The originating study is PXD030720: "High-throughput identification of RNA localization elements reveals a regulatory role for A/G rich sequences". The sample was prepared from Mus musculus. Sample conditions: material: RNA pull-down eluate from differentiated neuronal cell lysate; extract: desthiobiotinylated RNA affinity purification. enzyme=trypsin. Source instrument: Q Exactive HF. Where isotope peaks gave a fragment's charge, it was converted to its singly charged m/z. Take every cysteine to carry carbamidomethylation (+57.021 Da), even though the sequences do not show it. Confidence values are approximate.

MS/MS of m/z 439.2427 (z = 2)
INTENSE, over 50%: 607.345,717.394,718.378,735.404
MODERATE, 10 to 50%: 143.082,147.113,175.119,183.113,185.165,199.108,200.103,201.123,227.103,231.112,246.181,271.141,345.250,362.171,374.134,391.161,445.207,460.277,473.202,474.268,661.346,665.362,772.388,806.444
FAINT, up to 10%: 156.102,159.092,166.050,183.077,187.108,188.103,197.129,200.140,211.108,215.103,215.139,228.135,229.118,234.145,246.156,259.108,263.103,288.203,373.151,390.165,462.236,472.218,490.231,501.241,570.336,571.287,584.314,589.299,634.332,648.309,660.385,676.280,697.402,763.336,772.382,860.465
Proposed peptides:
1) AAQFDVVK (99%)
Formula: C40H64N10O12; Error: +0.4 ppm; Intensity explained: 61%; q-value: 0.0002; From protein: DNA-directed RNA polymerase III subunit RPC2 (Polr3b, P59470); Neutral mass: 876.471 Da; Order not fixed by the main ion series: none
Marked peaks: y5 607.345 | y6 735.404 | y6-NH3 718.378 | y6-H2O 717.394 | y1 147.113 | y2 246.181 | b2 143.082 | y4 460.277 | y3 345.250 | y7 806.444 | internal-FDV 362.171 | internal-AQ 200.103 | internal-QFD 391.161 | b3 271.141 | internal-QFDV 490.231 | internal-FD 263.103 | internal-DV 215.103 | internal-DV-CO 187.108